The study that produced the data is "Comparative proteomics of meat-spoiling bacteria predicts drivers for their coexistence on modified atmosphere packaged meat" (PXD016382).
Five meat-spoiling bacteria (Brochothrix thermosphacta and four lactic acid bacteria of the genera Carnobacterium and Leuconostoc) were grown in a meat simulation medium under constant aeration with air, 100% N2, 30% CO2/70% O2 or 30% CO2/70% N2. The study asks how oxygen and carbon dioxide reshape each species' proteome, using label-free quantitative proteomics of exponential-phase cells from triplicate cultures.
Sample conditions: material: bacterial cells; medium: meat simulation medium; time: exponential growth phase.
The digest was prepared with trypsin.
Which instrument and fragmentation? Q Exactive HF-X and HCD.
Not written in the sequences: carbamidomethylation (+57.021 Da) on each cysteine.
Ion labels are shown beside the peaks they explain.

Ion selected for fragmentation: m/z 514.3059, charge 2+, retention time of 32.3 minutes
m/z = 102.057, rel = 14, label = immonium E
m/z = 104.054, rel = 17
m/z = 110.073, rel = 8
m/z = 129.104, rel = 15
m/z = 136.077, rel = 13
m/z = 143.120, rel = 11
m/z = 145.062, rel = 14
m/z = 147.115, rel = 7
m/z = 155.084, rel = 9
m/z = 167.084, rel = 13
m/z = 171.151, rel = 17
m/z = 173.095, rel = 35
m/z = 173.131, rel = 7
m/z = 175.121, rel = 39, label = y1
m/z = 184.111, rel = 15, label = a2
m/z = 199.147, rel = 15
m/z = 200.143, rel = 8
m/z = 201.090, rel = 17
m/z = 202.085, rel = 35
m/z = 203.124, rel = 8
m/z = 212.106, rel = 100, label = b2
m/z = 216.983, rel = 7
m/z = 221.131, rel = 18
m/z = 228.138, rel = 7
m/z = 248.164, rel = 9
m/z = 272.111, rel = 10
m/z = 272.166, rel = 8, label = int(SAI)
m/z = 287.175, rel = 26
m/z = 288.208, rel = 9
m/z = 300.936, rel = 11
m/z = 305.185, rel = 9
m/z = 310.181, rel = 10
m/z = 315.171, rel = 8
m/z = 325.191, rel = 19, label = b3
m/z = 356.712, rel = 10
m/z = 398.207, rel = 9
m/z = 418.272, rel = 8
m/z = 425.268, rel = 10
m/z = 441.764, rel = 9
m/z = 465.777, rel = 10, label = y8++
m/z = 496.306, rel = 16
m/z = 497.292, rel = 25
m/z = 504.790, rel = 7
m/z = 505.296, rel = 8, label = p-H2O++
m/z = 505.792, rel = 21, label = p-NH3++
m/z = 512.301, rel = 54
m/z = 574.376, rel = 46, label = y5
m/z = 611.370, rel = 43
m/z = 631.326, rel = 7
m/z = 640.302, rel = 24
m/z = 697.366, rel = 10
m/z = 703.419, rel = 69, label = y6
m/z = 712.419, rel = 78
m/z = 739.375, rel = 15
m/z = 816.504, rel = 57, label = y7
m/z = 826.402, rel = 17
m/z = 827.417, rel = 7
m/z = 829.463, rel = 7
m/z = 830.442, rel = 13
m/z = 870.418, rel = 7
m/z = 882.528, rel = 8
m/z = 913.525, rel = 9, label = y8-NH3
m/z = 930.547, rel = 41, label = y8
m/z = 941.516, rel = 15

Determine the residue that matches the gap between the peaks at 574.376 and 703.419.
Taking the difference yields 129.043, in agreement with glutamate (E), residue mass 129.043.

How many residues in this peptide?
Residues: 9.

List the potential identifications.
PNIESAIKR [99%]

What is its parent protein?
Small ribosomal subunit protein bS20 (rpsT, A0A2R8A1F8, Carnobacterium divergens), residues 2 to 10 (not unique: other genes encoding it, 1).

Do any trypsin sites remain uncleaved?
1 skipped, after K8.

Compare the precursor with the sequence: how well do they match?
Since the calculated m/z is 514.2984, the error works out to +14.6 ppm.